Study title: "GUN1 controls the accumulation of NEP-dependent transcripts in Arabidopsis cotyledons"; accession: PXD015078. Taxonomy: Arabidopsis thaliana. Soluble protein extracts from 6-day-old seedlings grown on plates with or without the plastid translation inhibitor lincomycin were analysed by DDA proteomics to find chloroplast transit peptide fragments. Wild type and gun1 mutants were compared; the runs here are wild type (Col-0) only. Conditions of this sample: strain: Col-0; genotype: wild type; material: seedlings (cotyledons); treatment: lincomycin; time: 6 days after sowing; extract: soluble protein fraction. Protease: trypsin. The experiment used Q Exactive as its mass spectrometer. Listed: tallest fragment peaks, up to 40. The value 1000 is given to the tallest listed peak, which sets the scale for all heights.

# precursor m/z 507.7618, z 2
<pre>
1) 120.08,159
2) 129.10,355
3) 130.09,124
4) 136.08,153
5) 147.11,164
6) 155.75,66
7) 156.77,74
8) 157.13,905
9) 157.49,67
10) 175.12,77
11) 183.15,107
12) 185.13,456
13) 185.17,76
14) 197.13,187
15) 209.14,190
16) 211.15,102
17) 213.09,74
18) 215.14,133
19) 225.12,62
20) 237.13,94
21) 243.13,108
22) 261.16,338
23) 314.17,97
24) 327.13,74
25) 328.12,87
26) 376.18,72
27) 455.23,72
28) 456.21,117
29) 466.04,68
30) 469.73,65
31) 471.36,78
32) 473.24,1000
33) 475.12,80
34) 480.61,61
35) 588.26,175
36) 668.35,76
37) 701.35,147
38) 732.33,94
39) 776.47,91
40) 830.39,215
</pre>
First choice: ALEIDPDNK (prob. 0.99)
Elemental formula: C43H71N11O17
Calculated mass: 1013.5029 Da
Explained intensity: 71%
Backbone bonds with an ion: 7 of 8
Precursor neutral mass: 1013.509 Da
Residues the ladder does not order: A1-L2
Annotated peaks: y1-H2O = 129.10; y1-NH3 = 130.09; y1 = 147.11; a2 = 157.13; b2 = 185.13; int DP = 213.09; int LE-CO = 215.14; int LE-H2O = 225.12; int LE = 243.13; y2 = 261.16; b3 = 314.17; int PDN = 327.13; int DPD = 328.12; y3 = 376.18; y4-H2O = 455.23; y4-NH3 = 456.21; y4 = 473.24; y5 = 588.26; y6 = 701.35; y7 = 830.39